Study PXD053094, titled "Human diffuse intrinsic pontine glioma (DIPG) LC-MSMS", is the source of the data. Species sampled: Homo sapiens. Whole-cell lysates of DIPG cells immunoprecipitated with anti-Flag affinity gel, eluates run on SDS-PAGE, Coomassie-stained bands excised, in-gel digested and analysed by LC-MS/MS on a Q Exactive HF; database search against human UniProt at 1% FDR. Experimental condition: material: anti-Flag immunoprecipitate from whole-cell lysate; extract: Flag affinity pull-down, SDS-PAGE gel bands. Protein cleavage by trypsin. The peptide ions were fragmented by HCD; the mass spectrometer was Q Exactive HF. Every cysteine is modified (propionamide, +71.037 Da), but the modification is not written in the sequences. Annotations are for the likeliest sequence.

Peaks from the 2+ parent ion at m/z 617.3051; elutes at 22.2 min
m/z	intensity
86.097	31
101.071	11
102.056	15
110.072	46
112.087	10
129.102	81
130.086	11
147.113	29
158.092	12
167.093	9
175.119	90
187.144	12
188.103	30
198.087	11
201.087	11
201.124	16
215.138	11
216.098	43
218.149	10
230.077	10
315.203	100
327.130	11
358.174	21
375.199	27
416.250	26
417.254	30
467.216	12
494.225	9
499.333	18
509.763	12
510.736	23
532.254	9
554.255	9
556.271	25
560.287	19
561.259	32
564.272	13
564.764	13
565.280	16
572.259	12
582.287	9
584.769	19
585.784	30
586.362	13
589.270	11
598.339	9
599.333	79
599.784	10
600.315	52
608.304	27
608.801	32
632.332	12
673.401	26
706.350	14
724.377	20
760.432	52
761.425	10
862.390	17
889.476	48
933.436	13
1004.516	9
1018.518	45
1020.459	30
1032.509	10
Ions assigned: {"y1 +K": 147.113, "y4 +PVR": 499.333, "y5 +S": 586.362, "y6 +S": 673.401, "y7 +S": 760.432, "y8 +E": 889.476, "y9 +E": 1018.518, "y9++": 509.763, "y10++ +T": 560.287, "b2 +NT": 216.098, "y1-H2O": 129.102, "y1-NH3": 130.086, "b2-H2O": 198.087, "b3-H2O": 327.130, "a2": 188.103, "p-H2O++": 608.304, "p-NH3++": 608.801, "E immonium": 102.056, "R-NH3 immonium": 112.087}
Ranked matches: {"NTEESSSPVRK": "very high, 99%"}
Formula: C49H84N16O21 | Error: -3.3 ppm | Share of listed intensity explained: 35% | Backbone bonds with an ion: 8 of 10 | Source protein: Zinc finger CCCH domain-containing protein 13 (ZC3H13, Q5T200) | Location: 104-114 | Precursor neutral mass: 1232.596 Da | Order not fixed by the main ion series: P8-R10